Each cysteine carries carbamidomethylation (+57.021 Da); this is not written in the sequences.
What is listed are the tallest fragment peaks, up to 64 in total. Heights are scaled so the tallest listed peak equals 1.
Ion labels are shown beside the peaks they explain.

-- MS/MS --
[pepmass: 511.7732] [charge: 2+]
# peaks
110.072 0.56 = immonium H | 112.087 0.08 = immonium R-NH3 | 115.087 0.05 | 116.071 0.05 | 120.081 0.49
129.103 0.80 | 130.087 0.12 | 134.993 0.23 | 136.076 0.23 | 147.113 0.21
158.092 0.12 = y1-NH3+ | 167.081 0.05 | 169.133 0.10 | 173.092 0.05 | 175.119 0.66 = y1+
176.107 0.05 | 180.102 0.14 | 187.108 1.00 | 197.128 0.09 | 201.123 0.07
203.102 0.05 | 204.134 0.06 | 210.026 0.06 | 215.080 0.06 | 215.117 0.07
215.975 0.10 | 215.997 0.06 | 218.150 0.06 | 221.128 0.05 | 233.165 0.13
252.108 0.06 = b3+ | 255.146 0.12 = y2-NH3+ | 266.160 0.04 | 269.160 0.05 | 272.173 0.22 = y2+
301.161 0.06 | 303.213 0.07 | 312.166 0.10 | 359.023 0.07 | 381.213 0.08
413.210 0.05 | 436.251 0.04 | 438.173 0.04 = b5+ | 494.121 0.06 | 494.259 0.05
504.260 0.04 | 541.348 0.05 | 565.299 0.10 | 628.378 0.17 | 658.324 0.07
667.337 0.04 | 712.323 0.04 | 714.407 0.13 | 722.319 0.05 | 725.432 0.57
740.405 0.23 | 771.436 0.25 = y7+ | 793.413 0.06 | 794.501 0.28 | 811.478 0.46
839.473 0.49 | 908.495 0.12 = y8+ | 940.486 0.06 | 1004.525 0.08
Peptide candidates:
1) GGHGELSLPR (0.99)
Modified residues: none
Chemical formula: C43H71N15O14
Calculated monoisotopic mass: 1021.5305 Da
Explained intensity: 22%
Backbone bonds with an ion: 5 of 9
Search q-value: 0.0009
Source protein: Purple acid phosphatase (LOC100843391, I1H4B9)
Residues: 87-96
Taxon: Brachypodium distachyon
Neutral mass: 1021.532 Da

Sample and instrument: Sample source (organism): Brachypodium distachyon. Sample details: material: leaf; health: healthy; extract: co-immunoprecipitation eluate, in-gel trypsin digest. For digestion, trypsin was used. The instrument used was Q Exactive HF. The peak lists were processed by MaxQuant, which moves fragments of known charge to their 1+ m/z.